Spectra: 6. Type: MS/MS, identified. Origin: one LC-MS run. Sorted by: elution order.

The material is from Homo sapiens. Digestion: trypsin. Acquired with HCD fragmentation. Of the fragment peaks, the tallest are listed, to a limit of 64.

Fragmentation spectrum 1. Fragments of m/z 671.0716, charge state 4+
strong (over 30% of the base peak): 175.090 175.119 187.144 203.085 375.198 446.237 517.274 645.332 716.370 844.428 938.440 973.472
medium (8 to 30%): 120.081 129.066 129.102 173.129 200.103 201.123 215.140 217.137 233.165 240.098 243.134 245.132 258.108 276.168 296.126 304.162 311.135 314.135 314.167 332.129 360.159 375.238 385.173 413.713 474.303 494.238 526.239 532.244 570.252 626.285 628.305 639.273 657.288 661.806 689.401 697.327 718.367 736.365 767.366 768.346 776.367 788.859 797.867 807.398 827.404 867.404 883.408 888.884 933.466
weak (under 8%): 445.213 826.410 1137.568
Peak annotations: {"y1": 175.12, "y2": 304.16, "y3": 375.20, "y4": 446.24, "y5": 517.27, "y6": 645.33, "y7": 716.37, "y8": 844.43, "y9": 973.47, "b2": 203.09, "b3": 332.13, "b4": 445.21, "b8": 867.40, "b9": 938.44, "b12^2": 626.29, "b13^2": 661.81, "b14^2": 697.33, "b16^2": 797.87, "y6-17": 628.31, "y6-18^2": 314.17, "y8-17": 827.40, "y8-18^2": 413.71, "b16-18^2": 788.86, "a2": 175.09, "int. SL-28": 173.13, "int. QA": 200.10, "int. SL": 201.12, "int. EI-28": 215.14, "int. EQ-18": 240.10, "int. EI": 243.13, "int. EQ": 258.11, "int. PSE-18": 296.13, "int. PSE": 314.14, "int. APSE": 385.17, "int. PSEAAN": 570.25}
Best match: MAEIGEHVAPSEAANSLEQAQAAAER with an M+1 precursor
Probability correct: 0.90
Order taken from the database: M1-A2, G5-V8, P10-E12, N15-S16

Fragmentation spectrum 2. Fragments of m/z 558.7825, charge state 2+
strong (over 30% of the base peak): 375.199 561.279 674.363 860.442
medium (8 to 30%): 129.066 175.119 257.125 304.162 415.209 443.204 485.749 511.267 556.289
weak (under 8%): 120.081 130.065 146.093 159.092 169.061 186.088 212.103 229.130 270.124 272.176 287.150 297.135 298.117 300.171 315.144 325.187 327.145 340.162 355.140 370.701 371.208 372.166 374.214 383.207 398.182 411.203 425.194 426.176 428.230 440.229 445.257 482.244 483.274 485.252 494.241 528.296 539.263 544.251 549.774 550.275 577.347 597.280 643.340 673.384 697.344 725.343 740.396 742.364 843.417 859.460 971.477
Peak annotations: {"y1": 175.12, "y2": 304.16, "y3": 375.20, "y4": 561.28, "y5": 674.36, "y6": 860.44, "b2": 129.07, "b3": 257.13, "b4": 443.20, "b5": 556.29, "b6": 742.36, "y4-17": 544.25, "y6-17": 843.42, "y7-17": 971.48, "b4-18": 425.19, "b4-17": 426.18, "b5-17": 539.26, "b6-17": 725.34, "a3": 229.13, "a4": 415.21, "a5": 528.30, "prec-18^2": 549.77, "prec-17^2": 550.28, "int. GQ": 186.09, "int. WL-28": 272.18, "int. QW-28": 287.15, "int. WL": 300.17, "int. QW": 315.14, "int. LWA": 371.21, "int. GQW": 372.17, "int. QWL": 428.23, "int. GQWL": 485.25, "Imm-W": 159.09}
Best match: AGQWLWAQ(+0.98)R
Probability correct: 0.99
Order taken from the database: A1-G2

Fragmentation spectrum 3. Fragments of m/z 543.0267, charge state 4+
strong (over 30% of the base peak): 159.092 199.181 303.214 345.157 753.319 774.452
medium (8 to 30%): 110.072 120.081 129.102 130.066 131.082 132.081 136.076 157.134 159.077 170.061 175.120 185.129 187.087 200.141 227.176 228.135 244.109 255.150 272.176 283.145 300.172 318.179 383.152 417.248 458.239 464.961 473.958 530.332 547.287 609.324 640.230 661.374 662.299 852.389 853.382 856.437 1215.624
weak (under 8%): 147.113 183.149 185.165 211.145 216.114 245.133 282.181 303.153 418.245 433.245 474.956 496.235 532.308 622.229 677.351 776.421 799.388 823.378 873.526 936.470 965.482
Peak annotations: {"y1": 175.12, "y2": 303.21, "y3": 418.25, "y4": 547.29, "y10": 1215.62, "y13^2": 799.39, "b2": 159.08, "b3": 345.16, "b4": 458.24, "a2": 131.08, "int. NMH": 383.15, "int. INMH": 496.24, "Imm-H": 110.07, "Imm-W": 159.09}
Best match: TGWLINMHPTEILDEDKR with an M+1 precursor
Probability correct: 0.90
Order taken from the database: T1-G2, N6-H8, P9-D14

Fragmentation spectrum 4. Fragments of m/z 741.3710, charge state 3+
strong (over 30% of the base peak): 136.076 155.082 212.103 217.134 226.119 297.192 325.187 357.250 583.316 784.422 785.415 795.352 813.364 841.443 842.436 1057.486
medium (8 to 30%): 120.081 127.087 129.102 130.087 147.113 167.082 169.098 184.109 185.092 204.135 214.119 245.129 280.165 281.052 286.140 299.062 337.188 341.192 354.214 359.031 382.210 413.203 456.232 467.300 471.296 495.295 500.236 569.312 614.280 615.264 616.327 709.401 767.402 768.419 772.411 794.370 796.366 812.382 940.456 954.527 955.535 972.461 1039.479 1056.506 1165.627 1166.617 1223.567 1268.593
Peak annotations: {"y1": 147.11, "y3": 357.25, "y4": 471.30, "y7": 784.42, "y8": 841.44, "y9": 954.53, "y11": 1165.63, "y11^2": 583.32, "b2": 185.09, "b5": 500.24, "b6": 615.26, "b8": 813.36, "b10": 1057.49, "b12": 1268.59, "y1-18": 129.10, "y1-17": 130.09, "y7-17": 767.40, "b2-18": 167.08, "b8-18": 795.35, "b10-18": 1039.48, "int. PNL": 325.19, "int. PNLG": 382.21, "int. PSLD": 413.20, "int. PFPNL": 569.31, "Imm-F": 120.08, "y9+i": 955.54}
Best match: SPSLDN(+0.98)PTPFPNLGPSENPLK
Probability correct: 0.90
Order taken from the database: S1-P2, S3-D5, P7-T8, P9-F10, P11-N12, P15-E17, P19-L20

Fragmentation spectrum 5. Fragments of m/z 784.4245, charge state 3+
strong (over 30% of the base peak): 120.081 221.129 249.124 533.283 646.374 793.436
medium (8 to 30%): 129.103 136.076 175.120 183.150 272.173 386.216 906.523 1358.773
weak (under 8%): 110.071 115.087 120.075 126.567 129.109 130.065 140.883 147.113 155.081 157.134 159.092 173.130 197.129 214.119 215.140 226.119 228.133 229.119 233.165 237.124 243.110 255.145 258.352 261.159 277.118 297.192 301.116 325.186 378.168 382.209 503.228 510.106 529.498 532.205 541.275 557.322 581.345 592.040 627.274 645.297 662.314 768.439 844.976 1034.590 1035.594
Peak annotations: {"y1": 175.12, "y2": 272.17, "y3": 386.22, "y4": 533.28, "y5": 646.37, "y6": 793.44, "y7": 906.52, "y9": 1034.59, "y12": 1358.77, "y15^2": 844.98, "b2": 249.12, "b3": 378.17, "b6": 662.31, "y2-17": 255.15, "b5-17": 532.21, "b6-17": 645.30, "a2": 221.13, "int. LT-18": 197.13, "int. LT": 215.14, "int. NL": 228.13, "int. IF-28": 233.17, "int. NGA": 243.11, "int. IF": 261.16, "int. FE": 277.12, "int. EGN": 301.12, "int. PIN": 325.19, "int. PING": 382.21, "Imm-F": 120.08, "y9+i": 1035.59}
Best match: TFEGNLTTKPINGAIFIFNPR with an M+1 precursor
Probability correct: 0.90
Order taken from the database: T1-F2, G4-L6, T7-K9, P10-N12, G13-A14

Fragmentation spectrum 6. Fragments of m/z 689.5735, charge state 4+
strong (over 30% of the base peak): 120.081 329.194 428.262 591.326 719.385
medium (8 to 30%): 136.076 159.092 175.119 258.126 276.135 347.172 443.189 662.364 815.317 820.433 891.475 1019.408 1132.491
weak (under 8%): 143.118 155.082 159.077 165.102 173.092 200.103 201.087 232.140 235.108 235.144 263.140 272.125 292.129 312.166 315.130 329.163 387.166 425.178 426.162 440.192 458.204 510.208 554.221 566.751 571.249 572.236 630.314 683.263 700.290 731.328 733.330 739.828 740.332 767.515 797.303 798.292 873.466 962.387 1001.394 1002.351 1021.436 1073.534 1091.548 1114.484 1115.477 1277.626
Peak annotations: {"y1": 175.12, "y2": 232.14, "y3": 329.19, "y3^2": 165.10, "y4": 428.26, "y5": 591.33, "y6": 662.36, "y7": 719.39, "y8": 820.43, "y9": 891.48, "y11": 1091.55, "y12": 1277.63, "b3": 315.13, "b4": 443.19, "b5": 571.25, "b6": 700.29, "b7": 815.32, "b8": 962.39, "b9": 1019.41, "b10": 1132.49, "y3-17": 312.17, "y9-18": 873.47, "y11-18": 1073.53, "y12-18^2": 630.31, "b4-18": 425.18, "b4-17": 426.16, "b5-17": 554.22, "b6-17": 683.26, "b7-18": 797.30, "b7-17": 798.29, "b9-18": 1001.39, "b10-18": 1114.48, "int. PG": 155.08, "int. TG": 159.08, "int. AT": 173.09, "int. AQ": 200.10, "int. AE": 201.09, "int. AY": 235.11, "int. YV-28": 235.14, "int. AW": 258.13, "int. YV": 263.14, "int. AEA": 272.13, "int. FQ": 276.14, "int. GAY": 292.13, "int. AWA": 329.16, "int. FQA": 347.17, "int. WAE": 387.17, "int. AWAE": 458.20, "Imm-F": 120.08, "Imm-Y": 136.08, "Imm-W": 159.09, "b10-18+i": 1115.48}
Best match: QDAQQEDFGIFQAWAEATGAYVPGR
Probability correct: 0.99
Order taken from the database: Q1-A3, F11-A13, A15-E16